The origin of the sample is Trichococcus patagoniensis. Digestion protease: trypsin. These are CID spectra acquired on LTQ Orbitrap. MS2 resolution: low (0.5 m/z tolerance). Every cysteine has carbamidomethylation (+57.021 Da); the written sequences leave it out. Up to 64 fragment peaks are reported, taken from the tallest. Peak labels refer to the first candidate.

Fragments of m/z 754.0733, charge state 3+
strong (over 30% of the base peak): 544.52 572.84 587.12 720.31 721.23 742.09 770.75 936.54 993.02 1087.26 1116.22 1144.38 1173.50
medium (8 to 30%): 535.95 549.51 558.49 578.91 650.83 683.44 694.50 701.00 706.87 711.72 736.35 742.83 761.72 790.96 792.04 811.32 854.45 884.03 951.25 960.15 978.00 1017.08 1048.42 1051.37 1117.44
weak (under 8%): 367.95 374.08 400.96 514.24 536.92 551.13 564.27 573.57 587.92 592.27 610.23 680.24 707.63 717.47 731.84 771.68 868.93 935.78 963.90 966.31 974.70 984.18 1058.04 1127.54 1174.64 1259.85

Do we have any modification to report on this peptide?
No, none to report.

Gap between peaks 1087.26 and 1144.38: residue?
Observed difference: 57.12. Matching residue: glycine (G). Residue mass: 57.02.

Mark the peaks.
mz,ion
720.31,y_6
1087.26,y_10
1144.38,y_11 +G
572.84,y_11(2+)
650.83,y_13(2+) +GV
742.83,y_15(2+) +AL
884.03,y_18(2+) +GKP
978.00,y_20(2+) +ST
551.13,b_6
960.15,b_10
1017.08,b_11 +G
1116.22,b_12 +V
558.49,b_12(2+)
1173.50,b_13 +G
587.12,b_13(2+)
770.75,b_17(2+)
936.54,b_20(2+) +PAY
993.02,b_21(2+) +I
549.51,b_12-H2O(2+)
761.72,b_17-H2O(2+)
1048.42,b_22-H2O(2+)
1174.64,b_13 iso1

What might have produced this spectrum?
AAYSTGKPALGVGPGNVPAYIEK
Conf.: very high

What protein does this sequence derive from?
Aldehyde-alcohol dehydrogenase (C8U37_1337, A0A2T5I843), residues 213 to 235.

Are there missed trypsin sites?
No missed sites.

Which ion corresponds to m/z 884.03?
The ion observed at m/z 884.03 is y_18(2+). It represents the last 18 residues (GKPALGVGPGNVPAYIEK), charge 2+.